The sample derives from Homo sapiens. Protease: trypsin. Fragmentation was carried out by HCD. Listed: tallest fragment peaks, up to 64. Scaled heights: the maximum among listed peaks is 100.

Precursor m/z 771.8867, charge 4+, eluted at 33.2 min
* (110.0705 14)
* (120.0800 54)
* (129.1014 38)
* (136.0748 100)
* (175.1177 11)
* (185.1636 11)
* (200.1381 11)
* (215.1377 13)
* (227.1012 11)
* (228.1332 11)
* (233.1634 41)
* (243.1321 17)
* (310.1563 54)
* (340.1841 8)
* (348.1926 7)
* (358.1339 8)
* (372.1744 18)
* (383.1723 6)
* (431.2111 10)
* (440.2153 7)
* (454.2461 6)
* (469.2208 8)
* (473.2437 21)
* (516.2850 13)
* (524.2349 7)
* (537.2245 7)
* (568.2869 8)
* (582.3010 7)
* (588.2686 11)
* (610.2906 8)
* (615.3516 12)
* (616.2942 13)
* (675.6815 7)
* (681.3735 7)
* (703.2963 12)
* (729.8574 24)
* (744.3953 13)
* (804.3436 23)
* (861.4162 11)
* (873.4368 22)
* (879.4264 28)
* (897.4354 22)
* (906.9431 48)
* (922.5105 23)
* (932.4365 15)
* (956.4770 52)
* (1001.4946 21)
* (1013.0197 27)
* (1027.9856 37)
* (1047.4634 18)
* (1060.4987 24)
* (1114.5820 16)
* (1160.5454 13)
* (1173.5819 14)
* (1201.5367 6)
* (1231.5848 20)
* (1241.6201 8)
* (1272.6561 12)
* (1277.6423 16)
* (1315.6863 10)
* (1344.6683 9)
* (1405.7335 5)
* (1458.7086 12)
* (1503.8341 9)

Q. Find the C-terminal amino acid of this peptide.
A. Arginine, symbol R.

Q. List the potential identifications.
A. {"VGTHGGTLSSYIVK(bio)NIALDKTDDSNPR": "fairly confident"}

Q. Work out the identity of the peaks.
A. 175.1177 [y(1) +R]; 473.2437 [y(4) +SNP]; 588.2686 [y(5) +D]; 703.2963 [y(6) +D]; 804.3436 [y(7) +T]; 932.4365 [y(8) +K]; 1047.4634 [y(9) +D]; 524.2349 [y(9)++]; 1160.5454 [y(10) +L]; 1231.5848 [y(11) +A]; 616.2942 [y(11)++]; 1344.6683 [y(12) +I]; 1458.7086 [y(13) +N]; 729.8574 [y(13)++]; 906.9431 [y(14)++ +K(bio)]; 956.4770 [y(15)++ +V]; 1013.0197 [y(16)++ +I]; 675.6815 [y(16)+++]; 610.2906 [b(7)]; 897.4354 [b(10) +LSS]; 1060.4987 [b(11) +Y]; 1173.5819 [b(12) +I]; 1272.6561 [b(13) +V]; 879.4264 [b(10)-H2O]; 440.2153 [b(10)-H2O++]; 129.1014 [a(2)]; 200.1381 [internal NI-CO]; 215.1377 [internal TL]; 228.1332 [internal NI]; 454.2461 [internal VK(bio)]; 469.2208 [internal K(bio)N]; 568.2869 [internal VK(bio)N]; 582.3010 [internal K(bio)NI]; 681.3735 [internal IVK(bio)N]; 110.0705 [immonium H]; 136.0748 [immonium Y]

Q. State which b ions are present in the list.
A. b7, b10, b11, b12 and b13.

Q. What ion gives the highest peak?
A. You are looking at immonium Y at m/z 136.0748, which corresponds to the immonium ion of tyrosine.